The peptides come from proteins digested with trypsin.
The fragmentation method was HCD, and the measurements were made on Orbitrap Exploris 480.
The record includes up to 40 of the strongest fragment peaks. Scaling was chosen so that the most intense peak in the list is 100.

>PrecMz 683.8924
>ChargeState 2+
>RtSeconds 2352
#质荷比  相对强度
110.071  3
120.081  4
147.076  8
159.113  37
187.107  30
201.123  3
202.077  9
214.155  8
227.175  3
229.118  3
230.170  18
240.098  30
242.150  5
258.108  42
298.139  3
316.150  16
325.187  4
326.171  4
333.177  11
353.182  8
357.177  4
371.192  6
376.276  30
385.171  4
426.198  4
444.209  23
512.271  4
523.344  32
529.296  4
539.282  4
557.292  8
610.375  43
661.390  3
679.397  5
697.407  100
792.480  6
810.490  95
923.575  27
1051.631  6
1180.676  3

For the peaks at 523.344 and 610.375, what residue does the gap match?
Delta = 87.031; match: serine (S) (residue mass 87.032).

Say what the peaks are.
immonium F = 120.081, a2 = 159.113, b2 = 187.107, internal LS = 201.123, internal QI-CO = 214.155, internal IL = 227.175, internal VE = 229.118, tag ion = 230.170, internal EQ-H2O = 240.098, internal QI = 242.150, internal EQ = 258.108, b3-H2O = 298.139, b3 = 316.150, internal EQI-H2O = 353.182, internal VEQ = 357.177, internal EQI = 371.192, y1 = 376.276, b4-H2O = 426.198, b4 = 444.209, y2 = 523.344, a5 = 529.296, b5-H2O = 539.282, b5 = 557.292, y3 = 610.375, y4-H2O = 679.397, y4 = 697.407, y5-H2O = 792.480, y5 = 810.490, y6 = 923.575, y7 = 1051.631, y8 = 1180.676

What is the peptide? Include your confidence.
1. SVEQILSSFK(tmt) [0.99]

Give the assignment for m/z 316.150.
m/z 316.150, ion b3, the first 3 residues (SVE), charge 1+.